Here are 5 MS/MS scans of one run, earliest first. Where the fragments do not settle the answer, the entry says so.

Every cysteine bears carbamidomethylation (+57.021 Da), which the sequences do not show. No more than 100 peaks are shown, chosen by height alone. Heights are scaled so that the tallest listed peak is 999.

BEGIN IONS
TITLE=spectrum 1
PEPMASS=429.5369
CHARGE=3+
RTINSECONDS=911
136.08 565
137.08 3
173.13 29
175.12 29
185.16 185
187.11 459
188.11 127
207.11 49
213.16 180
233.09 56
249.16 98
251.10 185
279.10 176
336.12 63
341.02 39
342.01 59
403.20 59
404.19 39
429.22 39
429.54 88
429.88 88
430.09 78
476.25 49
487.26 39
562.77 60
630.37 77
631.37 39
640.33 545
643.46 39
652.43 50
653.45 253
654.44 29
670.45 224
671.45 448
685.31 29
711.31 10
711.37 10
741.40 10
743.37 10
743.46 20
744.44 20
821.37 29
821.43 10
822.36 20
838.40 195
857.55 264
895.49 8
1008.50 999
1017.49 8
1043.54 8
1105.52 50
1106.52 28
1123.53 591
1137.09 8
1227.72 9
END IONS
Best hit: YDGIAECFRR - 0.75
Labelled peaks: {"136.08": "imm. Y", "137.08": "imm. Y 13C", "175.12": "y(1)", "251.10": "a(2)", "279.10": "b(2)", "336.12": "b(3)", "429.54": "p 3+", "476.25": "y(7) 2+", "821.37": "y(6)-NH3", "838.40": "y(6)", "1008.50": "y(8)", "1105.52": "y(9)-H2O", "1106.52": "y(9)-H2O 13C", "1123.53": "y(9)"}

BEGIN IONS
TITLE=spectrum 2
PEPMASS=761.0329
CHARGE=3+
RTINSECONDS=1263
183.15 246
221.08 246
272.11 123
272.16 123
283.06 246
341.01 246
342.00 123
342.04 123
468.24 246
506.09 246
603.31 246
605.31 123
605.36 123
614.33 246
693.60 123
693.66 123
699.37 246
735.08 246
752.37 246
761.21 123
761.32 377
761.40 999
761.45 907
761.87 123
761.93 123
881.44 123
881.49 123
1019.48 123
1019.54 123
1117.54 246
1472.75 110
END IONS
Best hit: none found

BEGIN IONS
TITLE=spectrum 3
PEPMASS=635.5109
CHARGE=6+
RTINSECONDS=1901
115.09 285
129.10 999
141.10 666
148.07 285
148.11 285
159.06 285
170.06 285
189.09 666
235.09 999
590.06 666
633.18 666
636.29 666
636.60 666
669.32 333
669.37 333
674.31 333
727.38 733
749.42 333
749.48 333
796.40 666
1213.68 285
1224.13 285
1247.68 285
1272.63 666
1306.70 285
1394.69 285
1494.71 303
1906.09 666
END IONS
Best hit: no peptide assigned

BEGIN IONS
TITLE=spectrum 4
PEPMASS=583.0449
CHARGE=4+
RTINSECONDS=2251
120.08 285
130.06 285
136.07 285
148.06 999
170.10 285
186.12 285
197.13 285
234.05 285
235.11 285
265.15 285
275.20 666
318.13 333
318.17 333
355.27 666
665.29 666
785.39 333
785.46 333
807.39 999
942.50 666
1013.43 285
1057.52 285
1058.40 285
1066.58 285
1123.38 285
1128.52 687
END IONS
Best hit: not identified

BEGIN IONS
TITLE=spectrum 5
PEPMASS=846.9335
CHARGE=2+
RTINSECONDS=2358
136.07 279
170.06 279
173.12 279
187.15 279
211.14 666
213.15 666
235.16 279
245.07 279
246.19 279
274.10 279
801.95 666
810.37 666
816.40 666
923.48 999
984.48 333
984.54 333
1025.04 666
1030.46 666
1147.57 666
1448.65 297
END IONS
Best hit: no confident match

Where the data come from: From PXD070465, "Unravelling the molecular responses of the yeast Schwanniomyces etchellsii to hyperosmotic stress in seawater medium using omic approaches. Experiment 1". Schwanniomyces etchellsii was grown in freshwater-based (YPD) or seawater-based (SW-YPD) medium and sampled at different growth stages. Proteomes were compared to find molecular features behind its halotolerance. Conditions of this sample: organism: Schwanniomyces etchellsii; strain: CECT 11406; material: yeast cells. Protease used: trypsin. Instrument for these spectra: TripleTOF 6600+.